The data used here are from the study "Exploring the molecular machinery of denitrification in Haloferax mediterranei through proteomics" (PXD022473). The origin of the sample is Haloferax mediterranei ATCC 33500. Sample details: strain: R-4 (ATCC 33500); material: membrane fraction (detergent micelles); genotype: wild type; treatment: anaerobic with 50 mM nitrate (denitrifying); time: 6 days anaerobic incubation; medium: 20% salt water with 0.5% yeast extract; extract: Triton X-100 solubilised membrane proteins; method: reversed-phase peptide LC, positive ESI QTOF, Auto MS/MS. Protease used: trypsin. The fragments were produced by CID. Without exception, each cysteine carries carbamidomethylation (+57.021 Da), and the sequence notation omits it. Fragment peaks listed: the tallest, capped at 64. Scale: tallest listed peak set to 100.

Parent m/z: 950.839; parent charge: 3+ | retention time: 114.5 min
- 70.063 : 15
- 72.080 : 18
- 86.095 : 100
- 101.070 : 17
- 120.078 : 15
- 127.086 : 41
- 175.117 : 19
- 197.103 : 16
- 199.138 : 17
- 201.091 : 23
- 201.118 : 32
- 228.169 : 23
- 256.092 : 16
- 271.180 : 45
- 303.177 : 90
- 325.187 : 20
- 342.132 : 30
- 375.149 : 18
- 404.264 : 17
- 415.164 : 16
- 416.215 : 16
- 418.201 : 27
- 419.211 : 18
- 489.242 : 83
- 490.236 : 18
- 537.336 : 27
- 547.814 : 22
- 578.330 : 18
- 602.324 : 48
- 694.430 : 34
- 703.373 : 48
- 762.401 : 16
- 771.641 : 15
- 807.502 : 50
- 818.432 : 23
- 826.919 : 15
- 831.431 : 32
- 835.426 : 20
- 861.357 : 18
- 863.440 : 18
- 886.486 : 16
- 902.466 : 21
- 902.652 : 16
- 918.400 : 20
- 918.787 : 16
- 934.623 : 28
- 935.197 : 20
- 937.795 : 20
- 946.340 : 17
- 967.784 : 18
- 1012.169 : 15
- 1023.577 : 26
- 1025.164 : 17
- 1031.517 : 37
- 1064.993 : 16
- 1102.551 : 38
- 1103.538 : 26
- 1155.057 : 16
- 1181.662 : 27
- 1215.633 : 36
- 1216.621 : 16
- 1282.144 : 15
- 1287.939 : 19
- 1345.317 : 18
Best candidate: VK[+43.0058]PNLVLSEASPDELIAEAQTLADQR (confidence 50%); else [+43.0058]-VKPNLVLSEASPDELIAEAQTLADQR (confidence 30%)
Localization is not certain.
Neutral mass: 2849.495 Da
Annotated peaks, assuming the first: y_1 (175.12); y_2 (303.18); y_3 (418.20); y_4 (489.24); y_5 (602.32); y_6 (703.37); y_7 (831.43); y_7^2 (416.22); y_8 (902.47); y_9 (1031.52); y_10 (1102.55); y_11 (1215.63); y_15^2 (835.43); b_2 (271.18); b_6 (694.43); b_7 (807.50); b_7^2 (404.26); b_9 (1023.58); b_10^2 (547.81); b_11 (1181.66); b_15^2 (818.43); y_3-NH3^2 (201.09); y_15-NH3^2 (826.92); y_24-NH3^2 (1282.14); b_2-H2O^2 (127.09); b_5-NH3 (578.33); int PNL (325.19); int PDE (342.13); int SEAS (375.15); int PNLVL (537.34); imm P (70.06); imm V (72.08); imm L/I (86.10); imm Q (101.07)